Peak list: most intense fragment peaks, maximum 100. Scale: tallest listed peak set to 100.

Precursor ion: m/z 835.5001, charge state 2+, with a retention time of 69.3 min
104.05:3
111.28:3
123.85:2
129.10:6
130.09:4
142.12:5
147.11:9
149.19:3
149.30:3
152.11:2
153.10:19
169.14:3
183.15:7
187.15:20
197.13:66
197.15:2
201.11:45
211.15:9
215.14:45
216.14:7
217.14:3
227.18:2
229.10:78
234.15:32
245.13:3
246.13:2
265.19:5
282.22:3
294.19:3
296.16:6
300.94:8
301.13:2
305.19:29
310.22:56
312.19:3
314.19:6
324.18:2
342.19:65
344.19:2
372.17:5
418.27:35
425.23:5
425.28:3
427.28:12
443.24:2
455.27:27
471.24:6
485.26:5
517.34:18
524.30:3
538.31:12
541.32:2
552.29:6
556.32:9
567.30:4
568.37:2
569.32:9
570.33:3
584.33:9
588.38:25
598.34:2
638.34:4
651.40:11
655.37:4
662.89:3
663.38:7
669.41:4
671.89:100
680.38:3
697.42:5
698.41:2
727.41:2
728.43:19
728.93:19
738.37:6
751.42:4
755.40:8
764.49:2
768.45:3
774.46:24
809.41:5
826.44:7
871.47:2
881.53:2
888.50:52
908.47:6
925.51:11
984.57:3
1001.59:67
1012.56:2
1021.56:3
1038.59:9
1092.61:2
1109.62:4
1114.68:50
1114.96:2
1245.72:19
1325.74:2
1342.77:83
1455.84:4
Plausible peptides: {"LTLPMILNWAVLASK": 0.99}
Modifications: none | Elemental formula: C79H132N18O19S | Explained intensity: 84% | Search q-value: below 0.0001 | Stretches of unproven order: L1-T2
Annotated peaks: 671.89: y12^2, 1342.77: y12, 229.10: int. PM, 1001.59: y9, 197.13: b2-18, 342.19: int. LPM, 310.22: b3-18, 888.50: y8, 1114.68: y10, 215.14: b2, 201.11: int. PM-28, 418.27: y4, 234.15: y2, 305.19: y3, 455.27: int. LPMI, 588.38: y6, 774.46: y7, 187.15: a2, 728.93: y13^2+i, 1245.72: y11, 728.43: y13^2, 517.34: y5, 538.31: b5-18, 651.40: b6-18, 211.15: int. LP, 556.32: b5, 147.11: y1, 569.32: int. PMILN, 755.40: int. PMILNW, 663.38: y12-17^2, 183.15: int. LP-28, 216.14: y2-18, 129.10: y1-18, 471.24: int. NWAV, 372.17: int. NWA, 485.26: int. LNWA, 669.41: b6, 130.09: y1-17, 312.19: int. TLP, 245.13: int. MI, 662.89: y12-18^2, 104.05: imm(M), 217.14: int. MI-28, 984.57: y9-17, 425.28: b4, 294.19: int. TLP-18, 227.18: int. IL, 764.49: b7-18, 1325.74: y12-17, 301.13: int. NW, 871.47: y8-17, 443.24: int. TLPM

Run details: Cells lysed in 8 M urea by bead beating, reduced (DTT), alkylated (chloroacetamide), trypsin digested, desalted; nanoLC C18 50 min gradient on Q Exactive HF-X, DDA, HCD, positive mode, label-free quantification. Experimental condition: material: bacterial cells; medium: meat simulation medium; time: exponential growth phase. Protease for the digest: trypsin. Spectra from Q Exactive HF-X, fragmentation method HCD.